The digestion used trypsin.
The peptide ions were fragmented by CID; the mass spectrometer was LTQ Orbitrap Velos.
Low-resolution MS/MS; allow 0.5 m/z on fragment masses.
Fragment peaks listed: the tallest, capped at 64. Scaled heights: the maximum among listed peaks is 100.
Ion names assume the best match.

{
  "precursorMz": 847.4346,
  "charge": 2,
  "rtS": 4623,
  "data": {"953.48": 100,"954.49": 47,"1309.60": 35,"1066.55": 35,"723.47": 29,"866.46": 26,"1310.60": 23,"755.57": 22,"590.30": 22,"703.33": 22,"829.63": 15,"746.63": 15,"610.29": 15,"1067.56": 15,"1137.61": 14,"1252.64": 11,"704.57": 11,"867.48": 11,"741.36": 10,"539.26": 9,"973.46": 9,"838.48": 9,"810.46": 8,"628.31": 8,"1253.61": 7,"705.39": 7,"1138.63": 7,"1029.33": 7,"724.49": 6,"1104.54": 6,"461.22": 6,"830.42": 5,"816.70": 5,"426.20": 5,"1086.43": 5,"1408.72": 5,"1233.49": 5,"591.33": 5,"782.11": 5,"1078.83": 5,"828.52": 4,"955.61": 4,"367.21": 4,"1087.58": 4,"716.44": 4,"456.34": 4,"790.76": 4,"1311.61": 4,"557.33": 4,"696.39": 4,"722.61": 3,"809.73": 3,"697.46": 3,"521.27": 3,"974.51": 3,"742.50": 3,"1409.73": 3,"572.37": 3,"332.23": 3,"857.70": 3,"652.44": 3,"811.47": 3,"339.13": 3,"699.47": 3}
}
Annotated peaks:
332.23,y3
367.21,b4-H2O
461.22,y4
539.26,b6-H2O
557.33,b6
572.37,y5-H2O
590.30,y5
591.33,y5 M+1
610.29,b7-H2O
628.31,b7
703.33,y6
723.47,b8-H2O
724.49,b8-H2O M+1
741.36,b8
742.50,b8 M+1
746.63,y14-H2O++
755.57,y14++
810.46,b9-H2O
811.47,b9-H2O M+1
828.52,b9
838.48,precursor-H2O++
866.46,y7
867.48,y7 M+1
953.48,y8
954.49,y8 M+1
973.46,b10-H2O
974.51,b10-H2O M+1
1066.55,y9
1067.56,y9 M+1
1104.54,b11
1137.61,y10
1138.63,y10 M+1
1252.64,y11
1253.61,y11 M+1
1309.60,y12
1310.60,y12 M+1
1408.72,y13
1409.73,y13 M+1
Top candidate: IATVGDAISYIEENAK (0.99)
Mods: none | Formula: C74H120N18O27 | Explained intensity: 82% | Measured neutral mass: 1692.855 Da | Order taken from the database: I1-A2, N14-K16